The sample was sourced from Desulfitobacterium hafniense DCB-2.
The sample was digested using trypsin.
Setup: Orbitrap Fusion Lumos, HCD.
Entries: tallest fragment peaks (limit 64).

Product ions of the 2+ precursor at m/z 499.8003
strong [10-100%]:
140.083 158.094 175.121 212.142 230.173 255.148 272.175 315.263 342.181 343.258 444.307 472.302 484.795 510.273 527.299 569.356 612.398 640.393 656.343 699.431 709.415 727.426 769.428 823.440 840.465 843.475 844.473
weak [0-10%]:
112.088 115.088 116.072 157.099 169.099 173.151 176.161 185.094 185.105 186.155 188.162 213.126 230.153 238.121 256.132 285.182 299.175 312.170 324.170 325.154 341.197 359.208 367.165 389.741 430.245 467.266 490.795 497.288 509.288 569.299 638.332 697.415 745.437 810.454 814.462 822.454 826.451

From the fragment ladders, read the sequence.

The precursor's neutral mass is 997.586 Da, given m/z 499.8003 and charge 2+.

The y ladder begins at 19.018 (water plus a proton) and is read from the C-terminus:
y1 175.121: +156.103 = R
y2 272.175: +97.054 = P
y3 359.208: +87.033 = S
y4 430.245: +71.037 = A
y5 527.299: +97.054 = P
y6 656.343: +129.044 = E
What is left from the last y ion to MH+: 342.25 = L/I with the terminal +229.16

From the N-terminus, the b series, with one proton (1.007) as its origin:
b1 343.258: +342.251 = L/I with the terminal +229.16
b2 472.302: +129.044 = E
b3 569.356: +97.054 = P
b4 640.393: +71.037 = A
b5 727.426: +87.033 = S
Difference between MH+ less water and the last b ion: 253.16 = possibly P + R

The peptide assignment is (tmt)-LEPASPR, for which the calculated mass is 997.576 Da. These steps cannot tell L from I.

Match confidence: secure, 99%
Fragment assignments:
112.088 → imm R-NH3
157.099 → int. SP-CO
158.094 → y1-NH3
169.099 → int. PA
175.121 → y1
185.094 → int. SP
230.173 → tag ion
238.121 → int. PAS-H2O
255.148 → y2-NH3
256.132 → int. PAS
272.175 → y2
315.263 → a1
341.197 → y3-H2O
342.181 → y3-NH3
343.258 → b1
359.208 → y3
430.245 → y4
444.307 → a2
472.302 → b2
490.795 → precursor-H2O++
509.288 → y5-H2O
510.273 → y5-NH3
527.299 → y5
569.356 → b3
612.398 → a4
638.332 → y6-H2O
640.393 → b4
656.343 → y6
699.431 → a5
709.415 → b5-H2O
727.426 → b5